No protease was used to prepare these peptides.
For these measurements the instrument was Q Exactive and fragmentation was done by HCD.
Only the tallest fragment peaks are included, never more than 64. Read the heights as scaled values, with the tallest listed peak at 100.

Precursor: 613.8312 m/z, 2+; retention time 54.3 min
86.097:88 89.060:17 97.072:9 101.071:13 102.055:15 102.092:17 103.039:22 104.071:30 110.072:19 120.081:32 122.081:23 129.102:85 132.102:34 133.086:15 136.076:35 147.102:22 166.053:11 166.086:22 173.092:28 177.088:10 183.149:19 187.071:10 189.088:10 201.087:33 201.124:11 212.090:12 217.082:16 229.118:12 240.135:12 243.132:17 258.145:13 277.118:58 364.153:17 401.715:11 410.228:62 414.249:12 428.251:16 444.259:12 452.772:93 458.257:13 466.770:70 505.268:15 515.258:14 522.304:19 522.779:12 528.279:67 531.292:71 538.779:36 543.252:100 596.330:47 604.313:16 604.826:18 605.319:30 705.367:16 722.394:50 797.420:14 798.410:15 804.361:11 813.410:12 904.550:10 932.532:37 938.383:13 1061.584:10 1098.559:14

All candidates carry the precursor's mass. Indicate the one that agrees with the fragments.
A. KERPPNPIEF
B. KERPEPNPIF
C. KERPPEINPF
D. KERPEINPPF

(A)
The counts of b and y ions that match are 12 for A, 7 for B, 7 for C and 7 for D.

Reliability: 0.99
Identified fragments:
86.097 immonium L/I
102.055 immonium E
120.081 immonium F
166.086 y1
240.135 b2-H2O
258.145 b2
277.118 y2-H2O
401.715 b7-NH3++
410.228 b7++
414.249 b3
458.257 b8-NH3++
466.770 b8++
505.268 y4
522.779 b9-NH3++
531.292 b9++
604.826 precursor-H2O++
605.319 precursor-NH3++
705.367 b6-NH3
722.394 b6
813.410 y7
932.532 b8
1061.584 b9
1098.559 y9